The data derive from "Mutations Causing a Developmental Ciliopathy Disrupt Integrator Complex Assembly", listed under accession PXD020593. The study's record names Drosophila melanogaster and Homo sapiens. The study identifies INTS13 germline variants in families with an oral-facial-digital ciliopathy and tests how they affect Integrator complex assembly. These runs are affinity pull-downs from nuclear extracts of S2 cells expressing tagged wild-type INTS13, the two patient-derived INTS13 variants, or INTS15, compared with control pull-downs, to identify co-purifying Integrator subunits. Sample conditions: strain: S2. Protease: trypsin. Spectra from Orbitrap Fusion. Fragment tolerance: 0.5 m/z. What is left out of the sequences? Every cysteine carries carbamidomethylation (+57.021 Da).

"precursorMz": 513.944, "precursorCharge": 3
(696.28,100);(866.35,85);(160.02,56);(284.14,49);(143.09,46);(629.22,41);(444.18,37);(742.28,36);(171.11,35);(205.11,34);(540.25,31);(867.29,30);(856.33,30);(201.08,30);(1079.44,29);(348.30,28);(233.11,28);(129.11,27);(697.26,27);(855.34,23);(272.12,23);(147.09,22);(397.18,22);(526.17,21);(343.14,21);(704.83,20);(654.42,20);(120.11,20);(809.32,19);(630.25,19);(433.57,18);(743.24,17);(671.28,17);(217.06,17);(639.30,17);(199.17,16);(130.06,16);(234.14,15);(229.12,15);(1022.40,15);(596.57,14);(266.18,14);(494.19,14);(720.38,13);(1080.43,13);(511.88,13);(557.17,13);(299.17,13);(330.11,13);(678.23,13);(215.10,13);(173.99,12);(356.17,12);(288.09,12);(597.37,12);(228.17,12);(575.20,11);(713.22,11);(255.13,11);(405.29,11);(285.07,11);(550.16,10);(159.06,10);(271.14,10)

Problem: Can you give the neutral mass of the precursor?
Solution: Multiplying (m/z − 1.00728) by 3 gives a neutral mass of 1538.810 Da.

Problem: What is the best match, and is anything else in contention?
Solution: MTDLGGVGLGLELHK
Confidence in the match: confident, 99%
Runners-up: none in contention

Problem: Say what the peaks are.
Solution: 129.11 y1-H2O+, 147.09 y1+, 199.17 y3++, 205.11 a2+, 215.10 b2-H2O+, 233.11 b2+, 266.18 y2-H2O+, 284.14 y2+, 330.11 b3-H2O+, 397.18 y3+, 405.29 y7++, 433.57 y8++, 511.88 y10++, 526.17 y4+, 540.25 y11++, 557.17 b6-H2O+, 575.20 b6+, 629.22 b13++, 639.30 y5+, 654.42 y13++, 678.23 y6-H2O+, 696.28 y6+, 704.83 y14++, 809.32 y7+, 866.35 y8+, 867.29 y8+ M+1, 1022.40 y10+, 1079.44 y11+, 1080.43 y11+ M+1

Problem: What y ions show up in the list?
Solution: y1, y2, y3, y4, y5, y6, y7, y8, y10, y11, y13 and y14.

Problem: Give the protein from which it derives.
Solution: E3 ubiquitin-protein ligase Hakai (Hakai, M9PBE2, Drosophila melanogaster), residues 287 to 301.